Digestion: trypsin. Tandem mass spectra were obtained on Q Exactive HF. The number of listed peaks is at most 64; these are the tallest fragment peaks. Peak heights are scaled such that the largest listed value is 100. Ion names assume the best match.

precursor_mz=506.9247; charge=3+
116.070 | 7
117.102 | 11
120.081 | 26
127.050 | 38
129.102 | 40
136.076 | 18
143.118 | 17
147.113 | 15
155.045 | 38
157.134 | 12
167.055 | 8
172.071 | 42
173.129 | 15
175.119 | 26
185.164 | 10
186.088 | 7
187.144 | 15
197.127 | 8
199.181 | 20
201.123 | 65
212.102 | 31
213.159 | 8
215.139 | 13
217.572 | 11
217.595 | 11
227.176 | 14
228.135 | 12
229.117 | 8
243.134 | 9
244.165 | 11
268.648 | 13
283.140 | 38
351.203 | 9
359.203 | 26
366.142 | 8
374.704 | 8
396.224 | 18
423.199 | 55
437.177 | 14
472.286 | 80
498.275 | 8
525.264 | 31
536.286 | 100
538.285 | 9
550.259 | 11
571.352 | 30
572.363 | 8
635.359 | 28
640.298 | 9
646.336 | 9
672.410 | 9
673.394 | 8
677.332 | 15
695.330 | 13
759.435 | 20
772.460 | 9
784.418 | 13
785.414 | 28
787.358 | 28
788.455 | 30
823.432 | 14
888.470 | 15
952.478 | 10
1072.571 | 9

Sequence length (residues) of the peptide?
The peptide has 14 residues.

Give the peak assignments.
[(155.045, "b2-NH3+"), (172.071, "b2+"), (175.119, "y1+"), (212.102, "y3++"), (268.648, "y4++"), (283.140, "internal-PNA"), (359.203, "y3-CH4SO+"), (366.142, "b4-NH3+"), (396.224, "internal-PNAL"), (423.199, "y3+"), (437.177, "b5-NH3+"), (472.286, "y4-CH4SO+"), (525.264, "internal-PNALE"), (536.286, "y4+"), (550.259, "b6-NH3+"), (571.352, "y5-CH4SO+"), (635.359, "y5+"), (759.435, "y7-CH4SO+"), (823.432, "y7+"), (952.478, "y8+")]

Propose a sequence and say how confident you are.
1. GNPNALESTVLTM(+15.99)R, 0.99

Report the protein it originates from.
Uncharacterized protein (CAUS1442_LOCUS9136, A0A7R9WXC2), residues 210 to 223 (not unique: other genes encoding it, 1).

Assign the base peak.
m/z 536.286 is assigned as y4+, that is, the last 4 residues (LTMR), charge 1+.